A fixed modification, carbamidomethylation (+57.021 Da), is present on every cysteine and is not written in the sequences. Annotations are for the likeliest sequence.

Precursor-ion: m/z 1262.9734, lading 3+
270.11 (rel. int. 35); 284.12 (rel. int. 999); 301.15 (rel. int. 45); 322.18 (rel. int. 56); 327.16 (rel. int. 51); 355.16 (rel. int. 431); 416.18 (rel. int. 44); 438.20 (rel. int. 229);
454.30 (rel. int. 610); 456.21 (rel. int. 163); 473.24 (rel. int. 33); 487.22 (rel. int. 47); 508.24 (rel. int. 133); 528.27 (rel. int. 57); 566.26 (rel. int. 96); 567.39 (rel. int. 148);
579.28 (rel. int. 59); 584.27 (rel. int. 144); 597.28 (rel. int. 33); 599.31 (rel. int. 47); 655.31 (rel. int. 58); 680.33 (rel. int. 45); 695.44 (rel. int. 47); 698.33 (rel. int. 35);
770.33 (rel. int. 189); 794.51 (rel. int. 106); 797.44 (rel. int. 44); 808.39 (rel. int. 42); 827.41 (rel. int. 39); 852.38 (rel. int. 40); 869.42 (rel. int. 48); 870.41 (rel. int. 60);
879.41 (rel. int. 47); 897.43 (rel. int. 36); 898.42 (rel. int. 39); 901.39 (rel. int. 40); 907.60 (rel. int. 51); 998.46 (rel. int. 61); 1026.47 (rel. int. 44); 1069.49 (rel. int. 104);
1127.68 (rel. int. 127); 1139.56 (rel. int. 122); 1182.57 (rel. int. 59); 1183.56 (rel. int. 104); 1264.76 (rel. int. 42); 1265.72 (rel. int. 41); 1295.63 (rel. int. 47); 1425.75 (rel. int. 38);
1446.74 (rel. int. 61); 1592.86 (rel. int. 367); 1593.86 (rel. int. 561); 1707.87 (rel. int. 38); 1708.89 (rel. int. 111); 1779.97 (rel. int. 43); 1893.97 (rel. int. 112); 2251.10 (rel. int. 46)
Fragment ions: internal PAD 284.12, internal ATQ 301.15, b3-H2O 322.18, internal PADA 355.16, y4 454.30, internal PADAT 456.21, b5-H2O 508.24, y5 567.39, b6-H2O 579.28, internal PADATQ 584.27, b6 597.28, b7-H2O 680.33, y6 695.44, b7 698.33, y7 794.51, b8-H2O 808.39, b9-H2O 879.41, b9 897.43, y8 907.60, y10 1127.68, y11 1264.76, y14 1592.86, y14 iso1 1593.86, y15 1707.87
Proposed sequence: ELPADATQADVEALIDELNADPACHGYIVQLPLPK
Confidence in the match: probable
Close rivals: none in contention
Modifications: only the fixed ones | Monoisotopic mass: 3785.8822 Da | Precursor error: +4.3 ppm | Stretches of unproven order: E1-A6, Q8-A9, D10-A20, P22-C24, G26-Y27, P32-K35

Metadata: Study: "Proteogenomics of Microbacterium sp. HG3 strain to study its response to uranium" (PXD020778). Sample origin: Microbacterium sp. The sample: strain: HG3. The digest was prepared with trypsin. Spectra were acquired on Q Exactive HF.